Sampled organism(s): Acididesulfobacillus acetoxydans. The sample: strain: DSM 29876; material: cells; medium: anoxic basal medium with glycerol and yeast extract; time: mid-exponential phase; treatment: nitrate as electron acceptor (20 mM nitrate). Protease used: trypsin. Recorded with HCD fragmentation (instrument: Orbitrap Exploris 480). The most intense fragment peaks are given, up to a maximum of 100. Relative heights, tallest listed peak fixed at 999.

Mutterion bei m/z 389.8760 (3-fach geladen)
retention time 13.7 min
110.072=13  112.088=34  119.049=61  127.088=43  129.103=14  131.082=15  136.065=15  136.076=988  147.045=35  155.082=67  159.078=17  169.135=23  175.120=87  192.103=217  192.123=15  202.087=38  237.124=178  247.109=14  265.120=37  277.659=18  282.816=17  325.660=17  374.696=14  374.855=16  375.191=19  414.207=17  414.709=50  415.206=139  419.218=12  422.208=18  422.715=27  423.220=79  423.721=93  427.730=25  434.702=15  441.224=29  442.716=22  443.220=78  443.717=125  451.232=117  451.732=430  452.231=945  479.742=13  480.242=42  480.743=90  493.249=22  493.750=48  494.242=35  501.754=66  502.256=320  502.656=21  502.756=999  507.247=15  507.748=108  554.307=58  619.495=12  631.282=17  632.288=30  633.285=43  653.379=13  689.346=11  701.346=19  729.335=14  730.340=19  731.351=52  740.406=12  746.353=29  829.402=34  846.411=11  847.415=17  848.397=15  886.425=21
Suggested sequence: EAINSVLHER [90%]
Modifications: none
Elemental formula: C49H82N16O17
Theoretical neutral mass: 1166.6044 Da
Error: +1.5 ppm
Share of listed intensity explained: 6%
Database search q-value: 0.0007
Protein's organism: Acididesulfobacillus acetoxydans
Residues the ladder does not order: E1-I3, H8-E9
Fragment matches:
110.07,Imm-H
112.09,Imm-R-NH3
175.12,y1
277.66,y4++
419.22,y7-NH3++
423.22,y3-H2O
427.73,y7++
441.22,y3
554.31,y4
653.38,y5
740.41,y6